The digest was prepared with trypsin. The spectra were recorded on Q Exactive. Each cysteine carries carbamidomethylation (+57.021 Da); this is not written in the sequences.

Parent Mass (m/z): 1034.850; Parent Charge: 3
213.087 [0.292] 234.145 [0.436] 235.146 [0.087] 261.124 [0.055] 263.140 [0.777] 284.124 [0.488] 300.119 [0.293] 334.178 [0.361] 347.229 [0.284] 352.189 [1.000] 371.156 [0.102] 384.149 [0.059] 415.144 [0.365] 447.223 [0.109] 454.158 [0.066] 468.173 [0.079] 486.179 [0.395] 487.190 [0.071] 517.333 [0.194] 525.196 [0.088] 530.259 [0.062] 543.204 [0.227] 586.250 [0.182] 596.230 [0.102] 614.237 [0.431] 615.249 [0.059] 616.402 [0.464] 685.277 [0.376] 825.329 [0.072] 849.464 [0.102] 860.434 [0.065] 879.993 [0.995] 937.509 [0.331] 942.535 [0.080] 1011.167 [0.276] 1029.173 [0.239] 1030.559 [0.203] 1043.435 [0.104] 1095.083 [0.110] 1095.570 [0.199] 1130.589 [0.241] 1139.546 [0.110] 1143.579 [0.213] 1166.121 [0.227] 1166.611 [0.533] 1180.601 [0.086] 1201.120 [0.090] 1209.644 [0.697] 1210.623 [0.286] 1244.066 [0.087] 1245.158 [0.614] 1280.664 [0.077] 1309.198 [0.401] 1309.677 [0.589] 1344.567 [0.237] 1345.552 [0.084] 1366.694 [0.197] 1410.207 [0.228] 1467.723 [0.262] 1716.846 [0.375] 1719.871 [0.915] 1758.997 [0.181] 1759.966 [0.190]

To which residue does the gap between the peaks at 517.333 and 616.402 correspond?
Gap 99.069: valine (V), residue mass 99.068.

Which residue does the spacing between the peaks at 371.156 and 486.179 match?
The gap is 115.023, which matches aspartate (D), residue mass 115.027.

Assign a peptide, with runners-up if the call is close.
{"APDSDGAASAAESVDCRPLITSLSDVGLLSK": "very strong"}

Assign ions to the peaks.
213.087 → int PD
234.145 → y2
235.146 → y2 isotope
284.124 → b3
300.119 → int PDS
347.229 → y3
371.156 → b4
415.144 → int PDSD
468.173 → b5-H2O
486.179 → b5
517.333 → y5
525.196 → b6-H2O
543.204 → b6
586.250 → a7
596.230 → b7-H2O
614.237 → b7
616.402 → y6
685.277 → b8
825.329 → b10-H2O
879.993 → y16 2+
937.509 → y17 2+
1011.167 → y30 3+
1029.173 → p-NH3 3+
1030.559 → y19 2+
1043.435 → b12
1095.083 → y20 2+
1130.589 → y21 2+
1166.121 → y22 2+
1201.120 → y23-NH3 2+
1209.644 → y23 2+
1244.066 → b25 2+
1245.158 → y24 2+
1280.664 → y25 2+
1309.198 → y26 2+
1344.567 → b15
1366.694 → y27 2+
1410.207 → y28 2+
1467.723 → y29 2+
1758.997 → y16